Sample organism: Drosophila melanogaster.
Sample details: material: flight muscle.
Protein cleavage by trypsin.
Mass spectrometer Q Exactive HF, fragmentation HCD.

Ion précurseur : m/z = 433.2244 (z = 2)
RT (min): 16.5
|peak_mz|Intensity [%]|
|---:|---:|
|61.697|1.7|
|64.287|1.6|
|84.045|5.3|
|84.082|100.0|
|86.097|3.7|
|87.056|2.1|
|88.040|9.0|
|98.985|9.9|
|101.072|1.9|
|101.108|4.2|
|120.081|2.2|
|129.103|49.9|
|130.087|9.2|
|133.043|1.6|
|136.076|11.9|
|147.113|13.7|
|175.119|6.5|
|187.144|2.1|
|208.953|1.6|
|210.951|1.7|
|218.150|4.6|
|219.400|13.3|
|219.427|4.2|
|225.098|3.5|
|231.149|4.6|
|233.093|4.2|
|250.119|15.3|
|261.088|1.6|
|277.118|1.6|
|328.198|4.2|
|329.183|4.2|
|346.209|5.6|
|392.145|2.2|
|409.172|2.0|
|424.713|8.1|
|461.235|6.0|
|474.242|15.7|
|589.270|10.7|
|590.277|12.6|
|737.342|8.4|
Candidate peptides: {"KFEDQAK": 0.99}
Modifications: none
Calculated mass: 864.4341 Da
Explained intensity: 67%
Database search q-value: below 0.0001
Source protein: Lamin-C (LamC, Q03427)
Position in protein: 172-178
Peak identities:
* 147.113 = y1
* 218.150 = y2
* 346.209 = y3
* 461.235 = y4
* 590.277 = y5
* 737.342 = y6
* 129.103 = y1-H2O
* 130.087 = y1-NH3
* 328.198 = y3-H2O
* 329.183 = y3-NH3
* 101.108 = a1
* 424.713 = p-NH3 2+
* 392.145 = internal FED
* 84.045 = E-H2O immonium
* 84.082 = K-NH3 immonium
* 88.040 = D immonium
* 101.072 = Q immonium
* 120.081 = F immonium